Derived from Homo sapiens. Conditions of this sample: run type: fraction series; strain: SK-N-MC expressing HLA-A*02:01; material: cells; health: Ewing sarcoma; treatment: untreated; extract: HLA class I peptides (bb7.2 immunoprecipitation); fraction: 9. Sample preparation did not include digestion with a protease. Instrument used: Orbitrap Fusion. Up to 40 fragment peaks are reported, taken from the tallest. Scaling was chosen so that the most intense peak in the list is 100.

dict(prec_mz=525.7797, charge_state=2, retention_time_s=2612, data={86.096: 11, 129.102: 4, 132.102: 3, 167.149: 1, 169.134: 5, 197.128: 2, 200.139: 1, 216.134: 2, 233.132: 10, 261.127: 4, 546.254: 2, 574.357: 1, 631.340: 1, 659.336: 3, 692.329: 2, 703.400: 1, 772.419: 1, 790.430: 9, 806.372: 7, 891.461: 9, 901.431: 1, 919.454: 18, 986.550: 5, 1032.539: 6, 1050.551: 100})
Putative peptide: M[Oxidation]LSESKNIL (confidence 99%)
Modifications: oxidation on M1; Elemental formula: C44H79N11O16S; Calculated mass: 1049.5427 Da; Mass error: +2.0 ppm; Backbone bonds with an ion: 6 of 8; Protein's organism: Homo sapiens; Precursor neutral mass: 1049.545 Da
Explained peaks: 132.102: y1 | 574.357: y5 | 703.400: y6 | 790.430: y7 | 261.127: b2 | 692.329: b6 | 806.372: b7 | 919.454: b8 | 772.419: y7-H2O | 197.128: b2-CH4SO | 233.132: a2 | 891.461: a8 | 1050.551: parent | 86.096: Imm-L/I